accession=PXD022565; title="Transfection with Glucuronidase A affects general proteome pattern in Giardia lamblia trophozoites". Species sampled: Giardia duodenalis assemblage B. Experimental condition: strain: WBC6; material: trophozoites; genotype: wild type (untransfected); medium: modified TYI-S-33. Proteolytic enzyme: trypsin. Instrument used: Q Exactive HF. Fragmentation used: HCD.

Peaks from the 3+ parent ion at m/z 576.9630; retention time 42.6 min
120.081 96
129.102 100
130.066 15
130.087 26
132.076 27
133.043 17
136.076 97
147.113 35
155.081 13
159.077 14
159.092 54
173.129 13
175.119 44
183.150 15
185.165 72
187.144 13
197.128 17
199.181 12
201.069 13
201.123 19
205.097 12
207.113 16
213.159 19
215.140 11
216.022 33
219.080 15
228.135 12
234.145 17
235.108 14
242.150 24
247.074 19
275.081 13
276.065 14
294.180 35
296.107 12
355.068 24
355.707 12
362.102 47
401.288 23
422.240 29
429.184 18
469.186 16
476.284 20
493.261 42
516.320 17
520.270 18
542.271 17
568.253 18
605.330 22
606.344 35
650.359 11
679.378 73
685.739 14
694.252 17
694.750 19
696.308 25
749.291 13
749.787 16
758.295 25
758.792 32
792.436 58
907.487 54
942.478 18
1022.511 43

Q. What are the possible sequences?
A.
1) NC[Carbamidomethyl]PPVQLQWISTASK | 99%

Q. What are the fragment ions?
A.
m/z 129.10: y1-H2O
m/z 679.38: y12^2
m/z 159.09: imm W
m/z 493.26: y5
m/z 606.34: y6
m/z 147.11: y1
m/z 294.18: int. PPV
m/z 422.24: int. PPVQ
m/z 130.09: y1-NH3
m/z 696.31: b6
m/z 568.25: b5
m/z 234.15: y2
m/z 133.04: imm C(cam)
m/z 469.19: b4
m/z 275.08: b2

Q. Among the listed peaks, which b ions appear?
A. b2, b4, b5 and b6.

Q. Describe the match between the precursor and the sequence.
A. Theory gives m/z 576.9628; the error is then +0.4 ppm.